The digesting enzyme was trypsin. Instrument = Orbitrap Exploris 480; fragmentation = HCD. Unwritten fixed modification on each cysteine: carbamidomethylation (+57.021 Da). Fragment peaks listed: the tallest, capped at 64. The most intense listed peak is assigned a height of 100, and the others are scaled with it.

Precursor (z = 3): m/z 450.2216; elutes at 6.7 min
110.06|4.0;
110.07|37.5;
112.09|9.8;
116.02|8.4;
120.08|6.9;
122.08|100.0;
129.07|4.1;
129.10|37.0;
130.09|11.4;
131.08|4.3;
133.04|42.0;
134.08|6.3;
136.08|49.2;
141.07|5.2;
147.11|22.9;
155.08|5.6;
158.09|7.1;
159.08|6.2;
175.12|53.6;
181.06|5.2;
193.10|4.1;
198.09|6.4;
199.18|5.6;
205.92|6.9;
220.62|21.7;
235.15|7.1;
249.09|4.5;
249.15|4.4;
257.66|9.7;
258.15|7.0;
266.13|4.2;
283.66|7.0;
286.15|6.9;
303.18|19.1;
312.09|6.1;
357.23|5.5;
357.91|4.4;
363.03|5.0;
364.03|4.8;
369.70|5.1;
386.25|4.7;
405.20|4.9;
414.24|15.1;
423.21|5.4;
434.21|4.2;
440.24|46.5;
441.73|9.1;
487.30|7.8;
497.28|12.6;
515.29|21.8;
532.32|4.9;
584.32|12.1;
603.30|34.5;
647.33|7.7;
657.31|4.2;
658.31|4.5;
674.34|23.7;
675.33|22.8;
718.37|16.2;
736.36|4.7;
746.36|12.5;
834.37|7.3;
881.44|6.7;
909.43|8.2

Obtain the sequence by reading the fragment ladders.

The neutral mass calculated from the precursor m/z 450.2216 and charge 3+ is 1347.643 Da.

y ladder as read from the C-terminus, with water plus a proton (19.018) as the base:
y1 175.12: +156.10 = R
y2 303.18: +128.06 = Q
y3 440.24: +137.06 = H
y4 603.30: +163.06 = Y
y5 674.34: +71.04 = A
y6 834.37: +160.03 = C(+57.02)
Last y ion to whole peptide (MH+): 514.28 = a gap of unknown composition

Series: b; read from: N-terminus; start: a proton (1.007):
b? 357.23: +356.22 = a gap of unknown composition
b? 414.24: +57.01 = G
b? 515.29: +101.05 = T
b? 675.33: +160.04 = C(+57.02)
b? 746.36: +71.03 = A
b? 909.43: +163.07 = Y
Interval from the last b ion to the full peptide (MH+ less H2O): 421.21 = a gap of unknown composition

The steps fix <356.22>GTCAYHQR, where a mass stands for residues that they leave open.

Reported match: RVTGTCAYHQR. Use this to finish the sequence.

356.22: RVT, 356.217 by calculation
Peptide mass: 1347.647 Da (calculated).

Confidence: 0.99
Interpreted peaks: 175.12 [y1], 303.18 [y2], 440.24 [y3], 220.62 [y3^2], 603.30 [y4], 674.34 [y5], 834.37 [y6], 357.23 [b3], 414.24 [b4], 515.29 [b5], 258.15 [b5^2], 675.33 [b6], 746.36 [b7], 909.43 [b8], 158.09 [y1-17], 286.15 [y2-17], 423.21 [y3-17], 120.08 [b2-17^2], 497.28 [b5-18], 249.15 [b5-18^2], 657.31 [b6-18], 658.31 [b6-17], 386.25 [a4], 647.33 [a6], 718.37 [a7], 131.08 [internal TG-28], 141.07 [internal TG-18], 159.08 [internal TG], 266.13 [internal HQ], 110.07 [imm. H], 112.09 [imm. R-17], 133.04 [imm. C(cam)], 136.08 [imm. Y]